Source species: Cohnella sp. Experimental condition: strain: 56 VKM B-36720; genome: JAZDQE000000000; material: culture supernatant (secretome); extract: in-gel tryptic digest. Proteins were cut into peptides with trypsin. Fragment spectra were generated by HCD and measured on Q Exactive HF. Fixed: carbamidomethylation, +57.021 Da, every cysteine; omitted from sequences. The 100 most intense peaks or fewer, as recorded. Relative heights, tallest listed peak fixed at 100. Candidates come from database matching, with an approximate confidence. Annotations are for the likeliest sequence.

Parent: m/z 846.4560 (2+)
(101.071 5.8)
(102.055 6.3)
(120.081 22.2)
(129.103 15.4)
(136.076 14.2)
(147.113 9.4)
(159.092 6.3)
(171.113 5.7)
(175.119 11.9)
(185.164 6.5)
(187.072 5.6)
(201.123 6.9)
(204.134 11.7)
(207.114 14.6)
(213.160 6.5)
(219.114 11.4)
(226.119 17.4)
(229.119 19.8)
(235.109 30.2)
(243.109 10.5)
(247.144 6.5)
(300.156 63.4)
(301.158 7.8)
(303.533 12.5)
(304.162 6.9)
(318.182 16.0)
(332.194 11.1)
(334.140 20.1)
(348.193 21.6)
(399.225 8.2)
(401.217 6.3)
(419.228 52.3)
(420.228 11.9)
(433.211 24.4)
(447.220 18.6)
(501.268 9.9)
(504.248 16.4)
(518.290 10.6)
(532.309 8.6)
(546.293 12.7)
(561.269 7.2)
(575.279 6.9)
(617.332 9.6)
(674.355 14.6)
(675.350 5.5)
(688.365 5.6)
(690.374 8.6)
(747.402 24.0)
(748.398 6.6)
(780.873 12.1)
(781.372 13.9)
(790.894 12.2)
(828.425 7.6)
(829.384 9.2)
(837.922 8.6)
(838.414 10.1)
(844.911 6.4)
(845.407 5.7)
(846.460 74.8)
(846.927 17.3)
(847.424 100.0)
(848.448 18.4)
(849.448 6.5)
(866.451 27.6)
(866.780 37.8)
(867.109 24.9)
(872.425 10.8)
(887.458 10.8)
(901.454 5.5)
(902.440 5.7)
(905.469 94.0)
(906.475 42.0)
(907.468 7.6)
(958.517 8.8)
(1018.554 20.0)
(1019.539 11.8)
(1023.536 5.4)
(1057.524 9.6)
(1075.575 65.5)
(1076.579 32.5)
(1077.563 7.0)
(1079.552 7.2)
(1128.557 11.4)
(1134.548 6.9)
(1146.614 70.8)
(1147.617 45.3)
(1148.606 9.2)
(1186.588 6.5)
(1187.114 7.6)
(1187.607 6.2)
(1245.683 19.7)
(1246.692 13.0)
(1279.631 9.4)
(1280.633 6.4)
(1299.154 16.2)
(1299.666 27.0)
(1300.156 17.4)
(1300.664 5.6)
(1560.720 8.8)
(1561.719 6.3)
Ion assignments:
ion	m/z
Imm-F	120.08
y1-H2O	129.10
y1	147.11
int. VA	171.11
int. DA	187.07
a2	201.12
y2	204.13
int. AF	219.11
b2	229.12
int. FV	247.14
b3	300.16
b3 M+1	301.16
int. AFV	318.18
y4	332.19
int. DAF	334.14
y5-H2O	401.22
y5	419.23
y5 M+1	420.23
int. DAFV	433.21
b4	447.22
y12-NH3 2+	501.27
y6	532.31
b5	546.29
b6	617.33
b7	674.36
y16-NH3 2+	688.37
y8	690.37
y9	747.40
y10	848.45
y10 M+1	849.45
y11-H2O	887.46
y11	905.47
y11 M+1	906.48
y12	1018.55
y13	1075.58
y13 M+1	1076.58
y14	1146.61
y14 M+1	1147.62
y15	1245.68
y15 M+1	1246.69
Call: LDAFVAGIGTGGTISGAGK
Match probability: 0.99
Molecular formula: C74H122N20O25; Cleavages seen: 15 of 18